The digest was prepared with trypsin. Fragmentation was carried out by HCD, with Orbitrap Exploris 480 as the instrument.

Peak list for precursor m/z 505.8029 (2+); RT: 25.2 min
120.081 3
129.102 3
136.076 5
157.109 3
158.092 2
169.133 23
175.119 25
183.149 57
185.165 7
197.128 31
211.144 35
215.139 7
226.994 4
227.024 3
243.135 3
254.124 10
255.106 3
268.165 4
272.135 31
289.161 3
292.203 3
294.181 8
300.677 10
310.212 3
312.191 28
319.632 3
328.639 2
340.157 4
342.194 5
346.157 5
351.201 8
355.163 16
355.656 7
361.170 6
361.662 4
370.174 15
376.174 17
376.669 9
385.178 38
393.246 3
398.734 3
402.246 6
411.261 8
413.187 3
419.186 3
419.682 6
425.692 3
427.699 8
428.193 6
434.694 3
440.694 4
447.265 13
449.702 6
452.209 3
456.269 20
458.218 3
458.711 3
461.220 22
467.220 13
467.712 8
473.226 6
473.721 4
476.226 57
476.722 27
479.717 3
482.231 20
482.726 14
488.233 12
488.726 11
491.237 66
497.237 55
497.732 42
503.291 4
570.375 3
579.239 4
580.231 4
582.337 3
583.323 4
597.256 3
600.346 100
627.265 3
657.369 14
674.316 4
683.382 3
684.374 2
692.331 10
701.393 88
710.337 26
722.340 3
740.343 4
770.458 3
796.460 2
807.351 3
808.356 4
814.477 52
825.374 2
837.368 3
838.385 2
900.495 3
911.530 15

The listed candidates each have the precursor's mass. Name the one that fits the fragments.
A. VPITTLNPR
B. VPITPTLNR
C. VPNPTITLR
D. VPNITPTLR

Choose B, VPITPTLNR. Count of matched b and y ions: 11 for A, 14 for B, 5 for C and 6 for D.

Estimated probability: 0.99
Peak assignments: 157.11 -> y1-H2O, 158.09 -> y1-NH3, 169.13 -> a2, 175.12 -> y1, 197.13 -> b2, 272.14 -> y2-NH3, 289.16 -> y2, 292.20 -> b3-H2O, 294.18 -> internal PIT-H2O, 300.68 -> y5^2, 310.21 -> b3, 312.19 -> internal PIT, 342.19 -> y6-H2O^2, 351.20 -> y6^2, 393.25 -> b4-H2O, 398.73 -> y7-H2O^2, 402.25 -> y3, 411.26 -> b4, 447.27 -> y8-H2O^2, 456.27 -> y8^2, 503.29 -> y4, 582.34 -> y5-H2O, 583.32 -> y5-NH3, 600.35 -> y5, 683.38 -> y6-H2O, 684.37 -> y6-NH3, 701.39 -> y6, 796.46 -> y7-H2O, 814.48 -> y7, 911.53 -> y8